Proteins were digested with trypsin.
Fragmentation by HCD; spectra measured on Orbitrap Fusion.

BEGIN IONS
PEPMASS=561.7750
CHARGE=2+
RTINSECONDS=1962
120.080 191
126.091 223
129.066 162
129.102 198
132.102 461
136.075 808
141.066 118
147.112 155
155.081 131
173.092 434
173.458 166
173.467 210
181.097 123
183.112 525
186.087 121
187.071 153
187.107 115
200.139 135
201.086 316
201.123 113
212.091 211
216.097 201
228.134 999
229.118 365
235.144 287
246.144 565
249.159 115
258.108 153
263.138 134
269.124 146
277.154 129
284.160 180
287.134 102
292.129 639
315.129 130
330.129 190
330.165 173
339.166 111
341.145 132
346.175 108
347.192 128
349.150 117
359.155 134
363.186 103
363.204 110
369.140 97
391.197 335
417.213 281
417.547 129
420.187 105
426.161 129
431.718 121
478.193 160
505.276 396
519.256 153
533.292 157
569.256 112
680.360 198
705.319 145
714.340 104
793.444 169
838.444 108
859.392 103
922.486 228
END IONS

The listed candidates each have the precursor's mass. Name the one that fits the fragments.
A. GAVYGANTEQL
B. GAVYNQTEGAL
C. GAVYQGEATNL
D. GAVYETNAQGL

Answer: C (GAVYQGEATNL). Matching b and y ions: 5 for A, 4 for B, 8 for C and 4 for D.

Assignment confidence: very strong, 99%
Labelled peaks: b3 (228.134), imm. Y (136.075), y2 (246.144), y1 (132.102), y2-17 (229.118), b4 (391.197), y3-17 (330.165), b2 (129.066), int YQGE (478.193), int GEA (258.108), b5 (519.256), int ATN-18 (269.124), b7 (705.319), a3 (200.139), int GEAT (359.155), int QGE (315.129), y3 (347.192), int YQG (349.150), a4 (363.204), y7-18 (714.340), b9-18 (859.392), int ATN (287.134)